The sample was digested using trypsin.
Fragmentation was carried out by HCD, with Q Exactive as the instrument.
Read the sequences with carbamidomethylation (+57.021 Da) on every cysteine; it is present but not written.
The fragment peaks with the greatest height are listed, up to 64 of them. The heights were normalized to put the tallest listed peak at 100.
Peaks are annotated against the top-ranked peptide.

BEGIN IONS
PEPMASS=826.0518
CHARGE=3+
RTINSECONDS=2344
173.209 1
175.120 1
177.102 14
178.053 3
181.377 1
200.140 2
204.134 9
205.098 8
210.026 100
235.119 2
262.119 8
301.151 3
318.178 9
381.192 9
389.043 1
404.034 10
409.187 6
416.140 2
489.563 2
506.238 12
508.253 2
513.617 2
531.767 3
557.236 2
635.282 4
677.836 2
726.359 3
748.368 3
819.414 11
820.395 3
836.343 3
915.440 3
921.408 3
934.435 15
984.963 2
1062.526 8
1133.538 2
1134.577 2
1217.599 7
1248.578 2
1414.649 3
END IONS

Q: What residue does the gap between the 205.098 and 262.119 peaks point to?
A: Difference 57.021, in line with glycine (G) (residue mass 57.021).

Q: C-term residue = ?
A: K, lysine.

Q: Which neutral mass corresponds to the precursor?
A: Taking the proton mass 1.00728 off the m/z and then multiplying by 3 gives 2475.134 Da.

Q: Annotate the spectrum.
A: y2 (204.134) | y3 (318.178) | y5 (506.238) | y6 (635.282) | y7 (748.368) | y8 (819.414) | y9 (934.435) | y10 (1062.526) | y10²⁺ (531.767) | y12 (1248.578) | y18²⁺ (984.963) | b2 (205.098) | b3 (262.119) | b4 (409.187) | b5 (508.253) | y3-NH3 (301.151) | a2 (177.102) | a4 (381.192) | internal AK (200.140)

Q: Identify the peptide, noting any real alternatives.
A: GFGFVKYDNAEDAKDALEGMNGK, probability 0.99